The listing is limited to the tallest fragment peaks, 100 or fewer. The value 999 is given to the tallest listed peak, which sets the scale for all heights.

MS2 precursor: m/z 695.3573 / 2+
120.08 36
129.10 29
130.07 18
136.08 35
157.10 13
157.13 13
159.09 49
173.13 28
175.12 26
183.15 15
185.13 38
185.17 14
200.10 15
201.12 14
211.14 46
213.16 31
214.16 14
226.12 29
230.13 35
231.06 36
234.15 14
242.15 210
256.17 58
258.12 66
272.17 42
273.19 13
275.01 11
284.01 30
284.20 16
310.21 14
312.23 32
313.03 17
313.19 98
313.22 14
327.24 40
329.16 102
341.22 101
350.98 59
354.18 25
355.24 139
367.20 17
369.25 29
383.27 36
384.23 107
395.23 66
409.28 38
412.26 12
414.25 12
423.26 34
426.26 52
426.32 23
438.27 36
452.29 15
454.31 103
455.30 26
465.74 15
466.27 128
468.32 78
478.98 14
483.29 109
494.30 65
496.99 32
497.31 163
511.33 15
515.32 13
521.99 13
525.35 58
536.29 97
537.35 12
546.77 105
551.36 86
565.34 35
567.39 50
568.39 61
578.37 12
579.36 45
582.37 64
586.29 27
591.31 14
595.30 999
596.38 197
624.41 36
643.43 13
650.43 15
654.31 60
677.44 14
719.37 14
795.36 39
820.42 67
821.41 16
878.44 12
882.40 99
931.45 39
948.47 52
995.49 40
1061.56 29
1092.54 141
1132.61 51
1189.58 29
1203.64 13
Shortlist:
  LSPPLSGSDTYPR, probability 0.99
Mods: none
Mass error: +4.6 ppm
Matched intensity: 32%
Bonds covered: 8 of 12
Protein match: Serine/threonine-protein kinase PAK 5 (PAK5, Q9P286)
Position in protein: 340-352
Organism: Homo sapiens
Observed mass: 1388.700 Da
Identified fragments:
* 136.08 = immonium Y
* 173.13 = a2
* 175.12 = y1
* 201.12 = b2
* 272.17 = y2
* 395.23 = b4
* 536.29 = y4
* 546.77 = y10^2
* 586.29 = y11-18^2
* 595.30 = y11^2
* 795.36 = y7
* 882.40 = y8
* 995.49 = y9
* 1092.54 = y10
* 1189.58 = y11

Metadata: This sample is of Homo sapiens origin. Fragmentation technique: HCD.